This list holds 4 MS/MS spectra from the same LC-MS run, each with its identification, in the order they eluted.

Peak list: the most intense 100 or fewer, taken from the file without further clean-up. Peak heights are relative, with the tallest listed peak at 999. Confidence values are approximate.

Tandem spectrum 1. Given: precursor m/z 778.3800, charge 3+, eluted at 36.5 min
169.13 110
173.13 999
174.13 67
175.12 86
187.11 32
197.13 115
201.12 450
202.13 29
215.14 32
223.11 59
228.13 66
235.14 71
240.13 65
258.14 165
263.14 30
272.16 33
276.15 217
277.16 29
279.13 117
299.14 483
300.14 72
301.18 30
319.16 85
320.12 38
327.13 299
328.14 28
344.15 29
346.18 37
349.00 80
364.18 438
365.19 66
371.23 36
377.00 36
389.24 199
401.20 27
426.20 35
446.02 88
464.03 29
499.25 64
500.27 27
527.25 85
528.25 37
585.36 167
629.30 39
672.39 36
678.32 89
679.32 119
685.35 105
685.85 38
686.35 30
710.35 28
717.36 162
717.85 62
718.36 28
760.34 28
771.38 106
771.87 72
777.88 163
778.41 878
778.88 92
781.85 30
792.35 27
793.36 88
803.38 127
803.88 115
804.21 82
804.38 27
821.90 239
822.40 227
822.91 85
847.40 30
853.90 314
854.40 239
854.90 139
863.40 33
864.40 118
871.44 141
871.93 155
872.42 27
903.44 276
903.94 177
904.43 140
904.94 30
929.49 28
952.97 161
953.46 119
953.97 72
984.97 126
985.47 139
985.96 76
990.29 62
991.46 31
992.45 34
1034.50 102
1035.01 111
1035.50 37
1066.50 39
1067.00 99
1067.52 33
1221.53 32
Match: SIYYVTGDGRENASM[+15.9949]SPVIEK picked at isotope +1
Estimated confidence: 99%
Other candidates: none
Matched intensity: 72% | Residues the ladder does not order: S1-I2, G7-D8, G9-N12, A13-M15, P17-V18, E20-K21
Peaks accounted for: int. PV-CO = 169.13 | a2 = 173.13 | a2 iso1 = 174.13 | int. PV = 197.13 | b2 = 201.12 | b2 iso1 = 202.13 | int. YV-CO = 235.14 | y2-H2O = 258.14 | int. YV = 263.14 | y2 = 276.15 | int. IY = 277.16 | int. YY-CO = 299.14 | int. YY-CO iso1 = 300.14 | int. YY = 327.13 | int. YY iso1 = 328.14 | b3-H2O = 346.18 | b3 = 364.18 | b3 iso1 = 365.19 | y3-H2O = 371.23 | y3 = 389.24 | int. YYV = 426.20 | a4 = 499.25 | b4 = 527.25 | b4 iso1 = 528.25 | y5 = 585.36 | y6 = 672.39 | b12(2+) = 678.32 | y13-CH4SO(2+) = 685.35 | y13-CH4SO(2+) iso1 = 685.85 | y13-CH4SO(2+) iso2 = 686.35 | y13(2+) = 717.36 | y13(2+) iso1 = 717.85 | y13(2+) iso2 = 718.36 | y15-CH4SO(2+) = 771.38 | y15-CH4SO(2+) iso1 = 771.87 | y15(2+) = 803.38 | y15(2+) iso1 = 803.88 | y15(2+) iso2 = 804.38 | y16-CH4SO(2+) = 821.90 | y16-CH4SO(2+) iso1 = 822.40 | y16-CH4SO(2+) iso2 = 822.91 | y16(2+) = 853.90 | y16(2+) iso1 = 854.40 | y16(2+) iso2 = 854.90 | y17(2+) = 903.44 | y17(2+) iso1 = 903.94 | y17(2+) iso2 = 904.43 | y17(2+) iso3 = 904.94 | y18-CH4SO(2+) = 952.97 | y18-CH4SO(2+) iso1 = 953.46 | y18-CH4SO(2+) iso2 = 953.97 | y18(2+) = 984.97 | y18(2+) iso1 = 985.47 | y18(2+) iso2 = 985.96 | y19-CH4SO(2+) = 1034.50 | y19-CH4SO(2+) iso1 = 1035.01 | y19-CH4SO(2+) iso2 = 1035.50 | y19(2+) = 1066.50 | y19(2+) iso1 = 1067.00

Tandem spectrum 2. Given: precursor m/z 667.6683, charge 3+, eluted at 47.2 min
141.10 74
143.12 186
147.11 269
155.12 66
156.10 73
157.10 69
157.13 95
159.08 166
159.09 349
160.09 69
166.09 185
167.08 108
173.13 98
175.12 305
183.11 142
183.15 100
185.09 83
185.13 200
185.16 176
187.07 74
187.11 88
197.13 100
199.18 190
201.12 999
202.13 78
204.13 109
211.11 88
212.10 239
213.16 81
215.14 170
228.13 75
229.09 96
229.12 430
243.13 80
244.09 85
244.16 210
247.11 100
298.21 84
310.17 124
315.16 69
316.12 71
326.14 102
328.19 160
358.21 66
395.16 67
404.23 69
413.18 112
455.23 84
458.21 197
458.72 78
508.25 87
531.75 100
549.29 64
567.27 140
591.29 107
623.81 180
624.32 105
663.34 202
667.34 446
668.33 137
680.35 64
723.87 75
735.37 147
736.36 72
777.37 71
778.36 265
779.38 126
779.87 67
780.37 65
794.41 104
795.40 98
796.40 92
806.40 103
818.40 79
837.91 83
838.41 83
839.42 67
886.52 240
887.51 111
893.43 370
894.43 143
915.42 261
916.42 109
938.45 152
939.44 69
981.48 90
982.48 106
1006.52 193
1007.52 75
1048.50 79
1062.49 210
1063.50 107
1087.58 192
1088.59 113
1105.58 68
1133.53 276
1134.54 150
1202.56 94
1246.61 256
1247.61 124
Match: DIPNNSIIAFHDNSSSIR picked at isotope +1
Estimated confidence: 99%
Other candidates: none
Matched intensity: 40% | Residues the ladder does not order: D1-I2, S14-I17
Peaks accounted for: y1 = 175.12 | a2 = 201.12 | a2 iso1 = 202.13 | b2-H2O = 211.11 | b2 = 229.12 | int. IIA = 298.21 | int. NSI = 315.16 | int. NNS = 316.12 | int. PNN = 326.14 | int. PNNS = 413.18 | y8(2+) = 458.21 | y8(2+) iso1 = 458.72 | y9(2+) = 531.75 | y5 = 549.29 | y10(2+) = 567.27 | y16(3+) = 591.29 | y11(2+) = 623.81 | y11(2+) iso1 = 624.32 | y6 = 663.34 | y12(2+) = 680.35 | y13(2+) = 723.87 | b7-H2O = 736.36 | y7 = 778.36 | y15(2+) = 837.91 | y15(2+) iso1 = 838.41 | y8 = 915.42 | y8 iso1 = 916.42 | y9 = 1062.49 | y9 iso1 = 1063.50 | y10 = 1133.53 | y10 iso1 = 1134.54 | y11 = 1246.61 | y11 iso1 = 1247.61

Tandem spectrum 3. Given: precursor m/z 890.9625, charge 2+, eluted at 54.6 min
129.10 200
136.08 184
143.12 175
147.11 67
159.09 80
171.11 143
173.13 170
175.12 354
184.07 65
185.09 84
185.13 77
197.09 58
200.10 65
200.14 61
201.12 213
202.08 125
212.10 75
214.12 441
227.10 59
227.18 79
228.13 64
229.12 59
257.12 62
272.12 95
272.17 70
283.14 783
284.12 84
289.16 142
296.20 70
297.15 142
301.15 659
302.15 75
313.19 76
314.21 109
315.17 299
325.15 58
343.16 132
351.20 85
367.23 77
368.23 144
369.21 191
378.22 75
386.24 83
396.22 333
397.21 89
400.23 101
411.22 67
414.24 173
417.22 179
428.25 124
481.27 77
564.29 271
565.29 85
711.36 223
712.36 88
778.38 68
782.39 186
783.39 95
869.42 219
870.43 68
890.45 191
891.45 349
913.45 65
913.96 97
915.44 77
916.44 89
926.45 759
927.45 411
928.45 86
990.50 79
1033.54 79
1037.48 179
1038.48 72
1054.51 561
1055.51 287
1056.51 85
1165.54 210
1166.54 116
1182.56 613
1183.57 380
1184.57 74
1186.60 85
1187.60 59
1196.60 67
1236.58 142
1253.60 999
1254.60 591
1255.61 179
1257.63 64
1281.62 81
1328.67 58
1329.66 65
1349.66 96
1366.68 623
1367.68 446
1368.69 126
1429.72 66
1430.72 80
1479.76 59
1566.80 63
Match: VNSILAQQGSAFFQNR picked at isotope +1
Estimated confidence: 99%
Other candidates: none
Matched intensity: 75% | Residues the ladder does not order: V1-N2
Peaks accounted for: int. SI-CO = 173.13 | y1 = 175.12 | int. NS-H2O = 184.07 | int. LA = 185.13 | b2-NH3 = 197.09 | int. AQ = 200.10 | int. SI = 201.12 | int. NS = 202.08 | b2 = 214.12 | int. IL = 227.18 | int. QQ = 257.12 | b3-H2O = 283.14 | y2 = 289.16 | int. SIL-H2O = 296.20 | int. NSI-H2O = 297.15 | b3 = 301.15 | b3 iso1 = 302.15 | int. LAQ = 313.19 | int. SIL = 314.21 | int. NSI = 315.17 | b4-H2O = 396.22 | b4-NH3 = 397.21 | b4 = 414.24 | y3 = 417.22 | int. NSIL = 428.25 | y4 = 564.29 | y4 iso1 = 565.29 | y5 = 711.36 | y5 iso1 = 712.36 | y6 = 782.39 | y7 = 869.42 | y7 iso1 = 870.43 | y8 = 926.45 | y8 iso1 = 927.45 | y8 iso2 = 928.45 | y9-NH3 = 1037.48 | y9-NH3 iso1 = 1038.48 | y9 = 1054.51 | y9 iso1 = 1055.51 | y9 iso2 = 1056.51 | y10-NH3 = 1165.54 | y10-NH3 iso1 = 1166.54 | y10 = 1182.56 | y10 iso1 = 1183.57 | y10 iso2 = 1184.57 | y11-NH3 = 1236.58 | y11 = 1253.60 | y11 iso1 = 1254.60 | y11 iso2 = 1255.61 | y12-NH3 = 1349.66 | y12 = 1366.68 | y12 iso1 = 1367.68 | y12 iso2 = 1368.69 | y13 = 1479.76 | y14 = 1566.80

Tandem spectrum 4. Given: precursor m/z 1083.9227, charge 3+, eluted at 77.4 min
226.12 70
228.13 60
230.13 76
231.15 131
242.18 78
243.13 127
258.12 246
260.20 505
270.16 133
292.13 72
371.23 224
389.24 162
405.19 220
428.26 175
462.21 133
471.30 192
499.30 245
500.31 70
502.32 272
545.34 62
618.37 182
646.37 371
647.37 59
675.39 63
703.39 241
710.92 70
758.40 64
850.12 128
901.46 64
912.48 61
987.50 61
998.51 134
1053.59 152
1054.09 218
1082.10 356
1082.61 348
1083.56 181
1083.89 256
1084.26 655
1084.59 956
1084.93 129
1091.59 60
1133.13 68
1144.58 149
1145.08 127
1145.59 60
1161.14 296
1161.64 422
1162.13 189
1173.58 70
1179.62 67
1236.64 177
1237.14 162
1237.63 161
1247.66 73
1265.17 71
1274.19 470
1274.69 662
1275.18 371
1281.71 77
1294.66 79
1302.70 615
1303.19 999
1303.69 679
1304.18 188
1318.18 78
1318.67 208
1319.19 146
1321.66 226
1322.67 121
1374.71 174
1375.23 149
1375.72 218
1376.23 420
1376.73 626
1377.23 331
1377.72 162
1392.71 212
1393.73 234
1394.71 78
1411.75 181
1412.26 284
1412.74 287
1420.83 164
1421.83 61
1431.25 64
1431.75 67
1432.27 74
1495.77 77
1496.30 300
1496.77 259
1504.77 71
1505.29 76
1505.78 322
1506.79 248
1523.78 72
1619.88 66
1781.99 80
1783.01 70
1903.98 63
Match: KIWAFGPEGTGPNLFVDTTK[+42.0470]GVNYLLEIK
Estimated confidence: 85%
Other candidates: none
Matched intensity: 65% | Residues the ladder does not order: K1-I2, P7-E8, G9-T10, P12-L14, F15-D17, T18-V22, I28-K29
Peaks accounted for: int. NL = 228.13 | int. WA-CO = 230.13 | b2 = 242.18 | int. LE = 243.13 | int. WA = 258.12 | y2 = 260.20 | y3-H2O = 371.23 | y3 = 389.24 | int. WAF = 405.19 | b3 = 428.26 | int. WAFG = 462.21 | a4 = 471.30 | b4 = 499.30 | b4 iso1 = 500.31 | y4 = 502.32 | a5 = 618.37 | b5 = 646.37 | b5 iso1 = 647.37 | a6 = 675.39 | b6 = 703.39 | y12(2+) = 710.92 | y18(2+) = 1053.59 | y18(2+) iso1 = 1054.09 | y19(2+) = 1082.10 | b11 = 1144.58 | b11 iso1 = 1145.59 | y21(2+) = 1161.14 | y21(2+) iso1 = 1161.64 | y21(2+) iso2 = 1162.13 | b22(2+) = 1179.62 | b23(2+) = 1236.64 | b23(2+) iso1 = 1237.14 | b23(2+) iso2 = 1237.63 | y23-H2O(2+) = 1265.17 | y23(2+) = 1274.19 | y23(2+) iso1 = 1274.69 | y23(2+) iso2 = 1275.18 | y24(2+) = 1302.70 | y24(2+) iso1 = 1303.19 | y24(2+) iso2 = 1303.69 | b24(2+) = 1318.18 | b24(2+) iso1 = 1318.67 | b24(2+) iso2 = 1319.19 | b25(2+) = 1374.71 | y25(2+) = 1376.23 | y25(2+) iso1 = 1376.73 | y25(2+) iso2 = 1377.23 | y26(2+) = 1411.75 | y26(2+) iso1 = 1412.26 | y12 = 1420.83 | y12 iso1 = 1421.83 | b26(2+) = 1431.25 | b26(2+) iso1 = 1431.75 | b27(2+) = 1495.77 | y27-NH3(2+) = 1496.30 | y27(2+) = 1504.77 | y15 = 1781.99

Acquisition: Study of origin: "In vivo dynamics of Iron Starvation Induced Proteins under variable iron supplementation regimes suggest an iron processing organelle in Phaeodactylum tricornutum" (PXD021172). Organism of origin: Phaeodactylum tricornutum. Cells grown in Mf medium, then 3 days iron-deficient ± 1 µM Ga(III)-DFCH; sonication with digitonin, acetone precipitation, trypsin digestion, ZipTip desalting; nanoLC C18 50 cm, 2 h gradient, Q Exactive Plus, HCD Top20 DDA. Experimental condition: material: cells. Proteolytic enzyme: trypsin. Which instrument? Q Exactive Plus.